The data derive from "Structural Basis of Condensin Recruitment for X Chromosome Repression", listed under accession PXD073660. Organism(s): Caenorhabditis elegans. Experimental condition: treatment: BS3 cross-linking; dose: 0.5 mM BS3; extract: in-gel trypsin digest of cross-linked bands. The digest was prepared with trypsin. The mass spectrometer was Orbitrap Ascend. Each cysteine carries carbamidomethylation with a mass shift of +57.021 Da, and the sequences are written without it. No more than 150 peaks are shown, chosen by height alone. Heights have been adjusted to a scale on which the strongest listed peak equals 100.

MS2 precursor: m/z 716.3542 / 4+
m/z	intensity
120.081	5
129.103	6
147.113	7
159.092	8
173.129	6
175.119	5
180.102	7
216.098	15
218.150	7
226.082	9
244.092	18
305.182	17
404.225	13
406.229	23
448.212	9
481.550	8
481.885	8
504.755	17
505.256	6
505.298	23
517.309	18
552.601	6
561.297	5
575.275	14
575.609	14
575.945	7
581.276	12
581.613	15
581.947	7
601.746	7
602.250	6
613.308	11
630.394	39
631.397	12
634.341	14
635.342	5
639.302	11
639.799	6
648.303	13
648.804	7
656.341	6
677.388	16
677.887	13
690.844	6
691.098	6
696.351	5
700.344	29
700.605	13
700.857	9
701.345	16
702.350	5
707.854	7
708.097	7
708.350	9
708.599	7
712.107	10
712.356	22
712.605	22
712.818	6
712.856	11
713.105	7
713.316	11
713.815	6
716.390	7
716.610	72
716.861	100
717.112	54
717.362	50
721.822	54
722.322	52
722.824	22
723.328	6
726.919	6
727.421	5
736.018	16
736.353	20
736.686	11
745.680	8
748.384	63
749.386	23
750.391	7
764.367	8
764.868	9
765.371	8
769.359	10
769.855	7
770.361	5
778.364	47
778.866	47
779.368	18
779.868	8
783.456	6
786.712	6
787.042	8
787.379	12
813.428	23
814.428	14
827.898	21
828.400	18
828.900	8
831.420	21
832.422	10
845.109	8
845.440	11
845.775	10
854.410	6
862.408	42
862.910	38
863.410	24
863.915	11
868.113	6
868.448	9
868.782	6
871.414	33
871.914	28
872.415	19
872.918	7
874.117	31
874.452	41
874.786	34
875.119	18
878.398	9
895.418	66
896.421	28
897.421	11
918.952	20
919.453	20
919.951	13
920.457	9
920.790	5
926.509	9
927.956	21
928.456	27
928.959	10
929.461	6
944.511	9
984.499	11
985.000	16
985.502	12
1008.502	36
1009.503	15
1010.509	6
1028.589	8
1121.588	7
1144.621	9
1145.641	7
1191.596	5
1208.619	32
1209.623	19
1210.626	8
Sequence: EFDNKGVRDYAM(+15.99)IVSLLM(+15.99)NEVTSAK - firm, 99%
Intensity explained: 57%
Cleavages seen: 14 of 24
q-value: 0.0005
Precursor neutral mass: 2861.388 Da
Residues the ladder does not order: E1-A11
Matched peaks: 895.418: y8 | 748.384: y7 | 721.822: b12++ | 722.322: b12++ isotope | 778.364: b13++ | 778.866: b13++ isotope | 862.408: b15-H2O++ | 862.910: b15-H2O++ isotope | 1008.502: y9 | 871.414: b15++ | 1208.619: y11 | 896.421: y8 isotope | 871.914: b15++ isotope | 928.456: b8-H2O | 863.410: b15-H2O++ 2nd isotope | 505.298: y5 | 406.229: y4 | 749.386: y7 isotope | 722.824: b12++ 2nd isotope | 927.956: b16++ | 827.898: b14++ | 831.420: y8-CH4SO | 919.453: b16-H2O++ isotope | 918.952: b16-H2O++ | 1209.623: y11 isotope | 872.415: b15++ 2nd isotope | 779.368: b13++ 2nd isotope | 244.092: internal NE | 828.400: b14++ isotope | 504.755: y9++ | 305.182: y3 | 985.000: b17++ isotope | 581.613: b15+++ isotope | 216.098: internal NE-CO | 1009.503: y9 isotope | 634.341: y6 | 919.951: b16-H2O++ 2nd isotope | 648.303: b11++ | 581.276: b15+++ | 985.502: b17++ 2nd isotope | 787.379: b20+++ 2nd isotope | 639.302: b11-H2O++ | 897.421: y8 2nd isotope | 984.499: b17++ | 863.915: b15-H2O++ 3rd isotope | 769.359: b13-H2O++ | 832.422: y8-CH4SO isotope | 448.212: y8++ | 944.511: y9-CH4SO | 920.457: b16-H2O++ 3rd isotope | 226.082: internal NE-H2O | 878.398: y8-NH3 | 1144.621: y11-CH4SO | 828.900: b14++ 2nd isotope | 779.868: b13++ 3rd isotope | 481.550: b12+++ | 787.042: b20+++ isotope | 1210.626: y11 2nd isotope | 481.885: b12+++ isotope | 750.391: y7 2nd isotope | 147.113: y1 | 769.855: b13-H2O++ isotope | 872.918: b15++ 3rd isotope | 218.150: y2 | 648.804: b11++ isotope | 581.947: b15+++ 2nd isotope | 1121.588: y10 | 639.799: b11-H2O++ isotope | 786.712: b20+++ | 1010.509: y9 2nd isotope | 129.103: y1-H2O | 505.256: y9++ isotope | 712.818: b12-H2O++ | 929.461: b8-H2O isotope | 723.328: b12++ 3rd isotope | 120.081: imm F | 770.361: b13-H2O++ 2nd isotope | 635.342: y6 isotope | 561.297: y10++ | 1191.596: y11-NH3